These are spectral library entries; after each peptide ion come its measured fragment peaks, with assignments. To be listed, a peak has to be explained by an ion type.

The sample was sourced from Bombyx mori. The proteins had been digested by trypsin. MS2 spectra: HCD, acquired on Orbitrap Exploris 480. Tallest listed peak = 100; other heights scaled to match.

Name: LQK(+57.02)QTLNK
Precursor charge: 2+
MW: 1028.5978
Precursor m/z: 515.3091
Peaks
    129.103(100) [y1-H2O]
    130.087(18) [y1-NH3]
    147.114(28) [y1]
    225.125(8) [b2-NH3]
    242.151(13) [b2]
    244.129(9) [y2-NH3]
    261.158(19) [y2]
    374.241(5) [y3]
    449.763(4) [y7-H2O++]
    450.251(9) [y7-NH3++]
    475.285(11) [y4]
    586.324(4) [y5-NH3]
    603.344(7) [y5]
    638.365(4) [b5-H2O]
    656.374(4) [b5]
    769.450(4) [b6]
    771.428(5) [y6-NH3]
    788.467(29) [y6]
    883.496(4) [b7]
    916.528(6) [y7]
END
ID confidence: probable

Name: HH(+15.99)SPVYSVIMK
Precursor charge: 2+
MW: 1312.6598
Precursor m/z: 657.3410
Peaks
    147.114(88) [y1]
    169.135(16) [internal PV-CO]
    197.130(11) [internal PV]
    260.144(15) [y2-H2O]
    273.111(34) [b2-H2O]
    278.155(100) [y2]
    287.642(12) [b5++]
    291.122(82) [b2]
    378.155(14) [b3]
    391.240(33) [y3]
    403.685(28) [b7-H2O++]
    412.690(11) [b7++]
    490.312(12) [y4]
    546.286(26) [a5]
    574.278(50) [b5]
    577.348(19) [y5]
    648.334(27) [precursor-H2O++]
    737.342(36) [b6]
    740.406(24) [y6]
    806.364(53) [b7-H2O]
    824.373(25) [b7]
    895.452(11) [a8]
    905.434(45) [b8-H2O]
    923.445(31) [b8]
    936.531(27) [y8]
    1018.515(10) [b9-H2O]
    1023.561(37) [y9]
    1036.530(23) [b9]
    1159.583(16) [y10-NH3]
    1176.624(11) [y10]
END
ID confidence: probable
Alternative assignments: H(+15.99)HSPVYSVIMK (outside chance)

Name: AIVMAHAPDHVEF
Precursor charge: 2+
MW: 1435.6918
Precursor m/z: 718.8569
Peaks
    157.135(100) [a2]
    185.130(100) [b2]
    277.120(34) [y2-H2O]
    284.199(63) [b3]
    350.148(19) [internal PDH]
    415.237(25) [b4]
    449.218(17) [internal PDHV]
    522.261(31) [b10++]
    531.264(13) [y4]
    623.345(24) [b6]
    676.360(13) [b7-H2O]
    694.374(40) [b7]
    743.340(42) [y6]
    814.377(24) [y7]
    906.457(44) [b9]
    951.435(23) [y8]
    1022.474(17) [y9]
    1043.518(23) [b10]
    1153.519(14) [y10]
    1252.588(13) [y11]
END
ID confidence: secure

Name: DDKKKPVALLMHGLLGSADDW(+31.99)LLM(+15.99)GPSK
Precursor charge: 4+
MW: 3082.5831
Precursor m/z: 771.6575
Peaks
    231.062(8) [b2]
    234.147(9) [y2]
    257.199(15) [internal KK]
    268.169(8) [internal PVA]
    331.199(24) [y3]
    334.104(8) [internal DW(+31.99)]
    388.222(87) [y4]
    449.132(9) [internal DDW(+31.99)]
    471.260(26) [y5-CH4SO]
    478.605(17) [b13+++]
    487.251(22) [b4]
    535.258(75) [y5]
    584.345(37) [y6-CH4SO]
    615.350(18) [b5]
    648.343(100) [y6]
    697.431(16) [y7-CH4SO]
    717.407(14) [b13++]
    761.429(38) [y7]
    773.949(22) [b14++]
    830.490(20) [b15++]
    859.003(13) [b16++]
    893.518(11) [b17-H2O++]
    902.521(14) [b17++]
    938.035(14) [b18++]
    979.498(12) [y8]
    1030.529(9) [y9-CH4SO]
    1053.069(24) [b20++]
    1094.524(14) [y9]
    1145.553(9) [y10-CH4SO]
    1162.105(23) [b21++]
    1209.564(14) [y10]
END
ID confidence: probable